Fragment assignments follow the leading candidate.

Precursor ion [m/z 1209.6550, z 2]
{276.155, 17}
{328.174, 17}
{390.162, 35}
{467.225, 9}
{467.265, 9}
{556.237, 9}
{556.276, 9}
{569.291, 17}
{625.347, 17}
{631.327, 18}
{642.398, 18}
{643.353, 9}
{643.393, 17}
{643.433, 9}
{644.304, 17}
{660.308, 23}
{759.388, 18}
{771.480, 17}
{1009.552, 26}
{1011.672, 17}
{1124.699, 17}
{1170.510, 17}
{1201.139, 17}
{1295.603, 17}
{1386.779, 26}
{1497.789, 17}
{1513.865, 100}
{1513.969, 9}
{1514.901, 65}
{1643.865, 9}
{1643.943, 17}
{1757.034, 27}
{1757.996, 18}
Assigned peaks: y12 = 1513.87; y5 = 642.40; y2 = 276.16; y9 = 1124.70; parent-NH3++ = 1201.14
Peptide candidates:
  VQSSFNLEPYEIQIKPLREK (prob. 60%)
Measured neutral mass: 2417.295 Da

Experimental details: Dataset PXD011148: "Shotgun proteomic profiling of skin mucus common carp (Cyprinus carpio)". The sample derives from Cyprinus carpio. Recorded for this sample: material: skin mucus; treatment: non-exposed control; group: non-exposed control. The peptides come from proteins digested with trypsin. MS used: TripleTOF 5600.